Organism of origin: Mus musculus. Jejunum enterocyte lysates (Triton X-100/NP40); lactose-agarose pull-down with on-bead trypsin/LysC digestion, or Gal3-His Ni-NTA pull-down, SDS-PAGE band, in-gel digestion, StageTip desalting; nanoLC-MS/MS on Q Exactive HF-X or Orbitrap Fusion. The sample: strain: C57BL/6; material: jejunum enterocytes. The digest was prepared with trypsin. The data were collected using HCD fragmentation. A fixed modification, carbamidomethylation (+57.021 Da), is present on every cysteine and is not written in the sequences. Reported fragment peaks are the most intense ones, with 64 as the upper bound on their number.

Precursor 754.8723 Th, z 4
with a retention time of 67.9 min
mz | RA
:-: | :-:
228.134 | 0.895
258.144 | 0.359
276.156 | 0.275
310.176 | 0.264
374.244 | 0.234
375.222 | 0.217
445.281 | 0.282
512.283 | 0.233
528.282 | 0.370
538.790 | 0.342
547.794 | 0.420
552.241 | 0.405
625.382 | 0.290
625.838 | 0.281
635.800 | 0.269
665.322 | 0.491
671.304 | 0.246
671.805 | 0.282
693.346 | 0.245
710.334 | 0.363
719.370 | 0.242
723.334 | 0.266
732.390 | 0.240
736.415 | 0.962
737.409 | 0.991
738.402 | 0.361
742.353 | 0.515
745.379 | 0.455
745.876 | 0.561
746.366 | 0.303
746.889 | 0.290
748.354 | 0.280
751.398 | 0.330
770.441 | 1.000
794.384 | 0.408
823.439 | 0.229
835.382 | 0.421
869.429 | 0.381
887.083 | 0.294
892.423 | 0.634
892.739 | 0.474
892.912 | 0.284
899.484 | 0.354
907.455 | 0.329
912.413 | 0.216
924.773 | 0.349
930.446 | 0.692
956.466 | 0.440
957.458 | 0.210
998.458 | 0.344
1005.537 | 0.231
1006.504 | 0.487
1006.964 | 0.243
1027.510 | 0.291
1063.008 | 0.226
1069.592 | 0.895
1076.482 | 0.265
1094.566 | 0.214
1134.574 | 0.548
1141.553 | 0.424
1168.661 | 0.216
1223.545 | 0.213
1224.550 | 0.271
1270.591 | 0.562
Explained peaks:
b3: 228.134
y25³⁺: 930.446
y16²⁺: 892.423
y11: 1270.591
b11: 1134.574
y13²⁺: 742.353
y24³⁺: 892.739
y8: 956.466
y10: 1141.553
y15²⁺: 835.382
y7: 869.429
y2-H2O: 258.144
y9: 1027.510
y2: 276.156
y11²⁺: 635.800
y18³⁺: 671.304
y6: 732.390
b10: 1005.537
y19²⁺: 1063.008
y3: 375.222
b27³⁺: 957.458
Peptide call: AGVLADDHLIEVNGENVENASHEEVVEK
Chance of being right: 0.90
PTMs: none
Molecular formula: C127H202N36O49
Error: +5.9 ppm
Backbone bonds with an ion: 17 of 27
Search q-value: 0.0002
Species: Mus musculus
Neutral mass: 3015.460 Da